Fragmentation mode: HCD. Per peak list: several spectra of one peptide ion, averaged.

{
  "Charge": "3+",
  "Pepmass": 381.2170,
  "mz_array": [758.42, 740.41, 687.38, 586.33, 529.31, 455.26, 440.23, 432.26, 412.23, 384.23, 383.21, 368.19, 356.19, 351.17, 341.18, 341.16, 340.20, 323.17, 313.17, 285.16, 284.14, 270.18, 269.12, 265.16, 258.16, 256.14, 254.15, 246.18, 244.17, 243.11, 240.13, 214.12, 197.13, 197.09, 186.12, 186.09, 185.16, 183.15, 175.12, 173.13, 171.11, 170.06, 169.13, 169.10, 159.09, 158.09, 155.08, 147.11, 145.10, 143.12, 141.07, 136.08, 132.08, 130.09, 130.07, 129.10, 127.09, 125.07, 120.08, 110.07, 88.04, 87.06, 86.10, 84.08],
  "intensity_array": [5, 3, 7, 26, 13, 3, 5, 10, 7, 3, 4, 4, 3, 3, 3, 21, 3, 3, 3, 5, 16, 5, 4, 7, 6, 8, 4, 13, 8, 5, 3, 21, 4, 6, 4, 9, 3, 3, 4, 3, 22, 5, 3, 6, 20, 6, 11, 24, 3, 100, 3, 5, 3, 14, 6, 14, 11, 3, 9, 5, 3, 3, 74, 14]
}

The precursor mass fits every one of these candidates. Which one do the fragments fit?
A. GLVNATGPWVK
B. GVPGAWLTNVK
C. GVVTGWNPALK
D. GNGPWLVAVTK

GLVNATGPWVK, option A. Count of matched b and y ions: 12 for A, 3 for B, 1 for C and 1 for D.

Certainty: high
Annotated peaks: 147.11 is y1 | 246.18 is y2 | 432.26 is y3 | 529.31 is y4 | 265.16 is y4 2+ | 586.33 is y5 | 687.38 is y6 | 758.42 is y7 | 171.11 is b2 | 270.18 is b3 | 384.23 is b4 | 455.26 is b5 | 129.10 is y1-H2O | 130.09 is y1-NH3 | 285.16 is y5-NH3 2+ | 740.41 is y7-H2O | 143.12 is a2 | 127.09 is internal GP-CO | 155.08 is internal GP | 158.09 is internal NA-CO | 186.09 is internal NA | 186.12 is internal VN-CO | 214.12 is internal VN | 256.14 is internal PW-CO | 284.14 is internal PW | 341.16 is internal GPW | 383.21 is internal PWV | 440.23 is internal GPWV | 84.08 is imm. K-NH3 | 86.10 is imm. L/I | 87.06 is imm. N | 159.09 is imm. W